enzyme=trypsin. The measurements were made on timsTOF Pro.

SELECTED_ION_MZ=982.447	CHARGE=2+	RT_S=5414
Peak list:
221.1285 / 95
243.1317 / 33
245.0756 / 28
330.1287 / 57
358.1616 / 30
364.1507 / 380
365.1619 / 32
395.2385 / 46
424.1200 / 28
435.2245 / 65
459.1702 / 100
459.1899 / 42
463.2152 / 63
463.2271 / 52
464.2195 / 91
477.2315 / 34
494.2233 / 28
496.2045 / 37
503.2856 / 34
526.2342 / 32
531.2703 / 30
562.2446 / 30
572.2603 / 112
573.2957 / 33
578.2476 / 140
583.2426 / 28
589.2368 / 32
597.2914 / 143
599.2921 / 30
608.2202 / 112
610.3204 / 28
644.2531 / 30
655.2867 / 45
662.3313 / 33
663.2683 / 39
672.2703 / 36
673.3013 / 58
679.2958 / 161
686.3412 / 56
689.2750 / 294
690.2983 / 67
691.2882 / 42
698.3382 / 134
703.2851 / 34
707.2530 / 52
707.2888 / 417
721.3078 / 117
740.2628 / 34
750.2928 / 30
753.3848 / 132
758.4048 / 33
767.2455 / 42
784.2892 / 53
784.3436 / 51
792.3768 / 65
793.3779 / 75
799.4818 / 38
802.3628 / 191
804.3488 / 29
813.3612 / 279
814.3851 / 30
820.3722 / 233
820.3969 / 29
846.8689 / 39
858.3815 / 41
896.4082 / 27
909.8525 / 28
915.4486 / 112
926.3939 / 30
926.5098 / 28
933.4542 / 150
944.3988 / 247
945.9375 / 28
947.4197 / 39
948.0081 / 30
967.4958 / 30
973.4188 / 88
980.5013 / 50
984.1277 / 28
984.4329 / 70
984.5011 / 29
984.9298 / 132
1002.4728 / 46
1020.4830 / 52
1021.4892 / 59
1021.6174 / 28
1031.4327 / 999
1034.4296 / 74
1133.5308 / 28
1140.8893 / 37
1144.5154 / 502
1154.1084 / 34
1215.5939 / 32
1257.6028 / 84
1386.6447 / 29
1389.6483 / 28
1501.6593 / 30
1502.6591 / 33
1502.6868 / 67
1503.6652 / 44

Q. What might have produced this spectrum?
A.
- TFDVDEIISMDTSDFTK: 99%

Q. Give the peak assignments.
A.
a2+: 221.1285
int EI: 243.1317
int DE: 245.0756
int DVD: 330.1287
int DEI: 358.1616
b3+: 364.1507
a4+: 435.2245
int DVDE: 459.1702
b4+: 463.2152
b5+: 578.2476
y5+: 597.2914
a6+: 679.2958
b6-H2O+: 689.2750
y6+: 698.3382
b6+: 707.2888
a7+: 792.3768
b7-H2O+: 802.3628
y7+: 813.3612
b7+: 820.3722
y15++: 858.3815
b8-H2O+: 915.4486
y8-H2O+: 926.3939
b8+: 933.4542
y8+: 944.3988
b9-H2O+: 1002.4728
b9+: 1020.4830
b9+ isotope: 1021.4892
y9+: 1031.4327
b10-H2O+: 1133.5308
y10+: 1144.5154
y11+: 1257.6028
y12+: 1386.6447
y13+: 1501.6593
y13+ isotope: 1502.6591
y13+ 2nd isotope: 1503.6652